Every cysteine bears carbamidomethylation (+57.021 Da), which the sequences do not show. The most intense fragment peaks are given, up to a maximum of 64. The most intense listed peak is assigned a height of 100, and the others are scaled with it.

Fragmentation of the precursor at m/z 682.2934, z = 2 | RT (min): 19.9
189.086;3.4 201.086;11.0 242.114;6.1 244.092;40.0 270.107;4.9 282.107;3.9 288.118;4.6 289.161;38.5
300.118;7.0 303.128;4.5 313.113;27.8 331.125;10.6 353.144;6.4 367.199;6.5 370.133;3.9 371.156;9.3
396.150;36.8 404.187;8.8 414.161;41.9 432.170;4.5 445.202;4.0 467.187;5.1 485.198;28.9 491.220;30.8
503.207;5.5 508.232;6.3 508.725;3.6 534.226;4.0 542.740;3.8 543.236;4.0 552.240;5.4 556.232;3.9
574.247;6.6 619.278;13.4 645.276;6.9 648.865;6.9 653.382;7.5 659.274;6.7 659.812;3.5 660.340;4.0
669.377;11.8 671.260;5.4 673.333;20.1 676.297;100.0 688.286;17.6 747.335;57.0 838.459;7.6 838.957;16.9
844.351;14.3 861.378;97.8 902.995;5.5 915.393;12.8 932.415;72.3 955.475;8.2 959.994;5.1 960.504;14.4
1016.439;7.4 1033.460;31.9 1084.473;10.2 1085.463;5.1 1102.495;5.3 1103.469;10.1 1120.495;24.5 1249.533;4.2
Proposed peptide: [Carbamyl]-AESTANAGQSDNR 99%
Modified residues: carbamylation on the N-terminus; Elemental formula: C50H82N20O25; Calculated monoisotopic mass: 1362.5760 Da; Explained intensity: 73%; Backbone bonds with an ion: 11 of 12; Taxon: Homo sapiens; Neutral mass: 1362.572 Da
Marked peaks: 289.161 (y2), 404.187 (y3), 491.220 (y4), 619.278 (y5), 676.297 (y6), 747.335 (y7), 861.378 (y8), 932.415 (y9), 1033.460 (y10), 1120.495 (y11), 1249.533 (y12), 244.092 (b2), 331.125 (b3), 432.170 (b4), 503.207 (b5), 688.286 (b7), 659.274 (y6-NH3), 844.351 (y8-NH3), 915.393 (y9-NH3), 1016.439 (y10-NH3), 508.232 (y10-H2O 2+), 508.725 (y10-NH3 2+), 1103.469 (y11-NH3), 552.240 (y11-NH3 2+), 313.113 (b3-H2O), 414.161 (b4-H2O), 485.198 (b5-H2O), 671.260 (b7-NH3), 303.128 (a3), 189.086 (internal ST)

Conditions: The sample analysed here came from Homo sapiens. The peptides result from digestion with trypsin. Frag. method: HCD.